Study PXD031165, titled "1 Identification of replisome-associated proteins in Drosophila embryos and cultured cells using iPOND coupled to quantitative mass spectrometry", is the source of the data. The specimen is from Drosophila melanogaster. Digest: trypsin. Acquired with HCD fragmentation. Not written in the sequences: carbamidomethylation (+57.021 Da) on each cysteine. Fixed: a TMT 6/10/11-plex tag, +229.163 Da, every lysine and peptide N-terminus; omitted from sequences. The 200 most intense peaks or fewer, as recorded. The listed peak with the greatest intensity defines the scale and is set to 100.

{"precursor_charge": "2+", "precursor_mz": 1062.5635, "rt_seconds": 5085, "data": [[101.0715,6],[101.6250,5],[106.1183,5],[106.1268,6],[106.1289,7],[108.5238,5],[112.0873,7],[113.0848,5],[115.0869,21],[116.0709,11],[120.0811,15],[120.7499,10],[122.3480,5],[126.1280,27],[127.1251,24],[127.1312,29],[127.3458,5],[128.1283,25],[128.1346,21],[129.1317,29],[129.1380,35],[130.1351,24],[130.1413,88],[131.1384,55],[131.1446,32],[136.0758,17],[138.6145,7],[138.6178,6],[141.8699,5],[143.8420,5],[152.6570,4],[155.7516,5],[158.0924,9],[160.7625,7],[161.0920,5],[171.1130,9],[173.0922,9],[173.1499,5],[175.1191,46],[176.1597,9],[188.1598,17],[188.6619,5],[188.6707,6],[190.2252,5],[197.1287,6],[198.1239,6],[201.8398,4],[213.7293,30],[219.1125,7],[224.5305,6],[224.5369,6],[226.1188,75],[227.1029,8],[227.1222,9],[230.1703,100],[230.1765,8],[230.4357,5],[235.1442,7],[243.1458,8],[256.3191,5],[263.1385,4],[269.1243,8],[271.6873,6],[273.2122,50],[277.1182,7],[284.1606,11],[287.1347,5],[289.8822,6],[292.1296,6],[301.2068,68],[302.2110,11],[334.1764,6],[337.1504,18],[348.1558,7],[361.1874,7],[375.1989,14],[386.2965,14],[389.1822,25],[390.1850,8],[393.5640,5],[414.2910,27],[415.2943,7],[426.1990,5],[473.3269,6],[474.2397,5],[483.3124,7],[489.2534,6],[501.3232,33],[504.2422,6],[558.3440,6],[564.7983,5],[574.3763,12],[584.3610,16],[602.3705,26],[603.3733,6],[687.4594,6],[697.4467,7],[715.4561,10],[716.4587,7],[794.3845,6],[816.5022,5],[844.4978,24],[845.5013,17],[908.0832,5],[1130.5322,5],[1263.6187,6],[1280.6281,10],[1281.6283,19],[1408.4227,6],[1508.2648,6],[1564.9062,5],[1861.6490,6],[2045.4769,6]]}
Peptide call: ALSTLEPQYVAAFEAER
Match confidence: very strong, 99%
Chemical formula: C93[13C]4H151N22[15N]O30; Explained intensity: 65%; Backbone bonds with an ion: 9 of 16; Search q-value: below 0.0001; Neutral mass: 2123.112 Da; Residues the ladder does not order: P7-F13, A15-E16
Annotation:
imm(Q)	101.0715
imm(R-NH3)	112.0873
imm(F)	120.0811
tag reporter	126.1280
tag reporter	127.1251
tag reporter	127.1312
tag reporter	128.1283
tag reporter	128.1346
tag reporter	129.1317
tag reporter	129.1380
tag reporter	130.1351
tag reporter	130.1413
tag reporter	131.1384
tag reporter	131.1446
imm(Y)	136.0758
y1-NH3	158.0924
y1	175.1191
intact tag	230.1703
a1	273.2122
y2-NH3	287.1347
b1	301.2068
b1 isotope	302.2110
YVA internal	334.1764
AFE internal	348.1558
y3	375.1989
a2	386.2965
PQY internal	389.1822
PQY internal isotope	390.1850
b2	414.2910
b2 isotope	415.2943
a3	473.3269
b3-H2O	483.3124
b3	501.3232
y4	504.2422
a4	574.3763
b4-H2O	584.3610
b4	602.3705
b4 isotope	603.3733
a5	687.4594
b5-H2O	697.4467
b5	715.4561
b5 isotope	716.4587
a6	816.5022
b6	844.4978
b6 isotope	845.5013
y11	1280.6281